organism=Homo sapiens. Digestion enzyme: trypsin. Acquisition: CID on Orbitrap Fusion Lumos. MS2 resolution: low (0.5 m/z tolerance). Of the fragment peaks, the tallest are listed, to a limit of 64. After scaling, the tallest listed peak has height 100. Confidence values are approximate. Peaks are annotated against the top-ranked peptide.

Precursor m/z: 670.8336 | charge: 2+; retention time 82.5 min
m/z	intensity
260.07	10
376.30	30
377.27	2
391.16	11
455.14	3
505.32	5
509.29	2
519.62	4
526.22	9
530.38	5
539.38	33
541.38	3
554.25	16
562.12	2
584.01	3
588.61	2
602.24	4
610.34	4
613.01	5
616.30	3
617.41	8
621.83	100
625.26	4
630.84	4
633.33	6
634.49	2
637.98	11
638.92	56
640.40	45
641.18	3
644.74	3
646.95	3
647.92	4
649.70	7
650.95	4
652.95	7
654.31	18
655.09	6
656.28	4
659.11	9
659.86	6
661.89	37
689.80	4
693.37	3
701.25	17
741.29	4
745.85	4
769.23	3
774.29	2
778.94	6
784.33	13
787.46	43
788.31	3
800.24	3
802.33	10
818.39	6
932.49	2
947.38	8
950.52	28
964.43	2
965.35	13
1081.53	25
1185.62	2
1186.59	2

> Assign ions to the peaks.
260.07 is b2; 376.30 is y1; 377.27 is y1 M+1; 391.16 is b3; 526.22 is a4; 539.38 is y2; 541.38 is y6++; 554.25 is b4; 640.40 is y3; 661.89 is precursor-H2O++; 701.25 is b5; 774.29 is a6; 784.33 is b6-H2O; 787.46 is y4; 788.31 is y4 M+1; 802.33 is b6; 932.49 is y5-H2O; 947.38 is b7-H2O; 950.52 is y5; 965.35 is b7; 1081.53 is y6

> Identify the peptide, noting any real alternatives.
VC[+57.0215]MYFTYK[+229.1629]
Match probability: 99%
Also possible: none in contention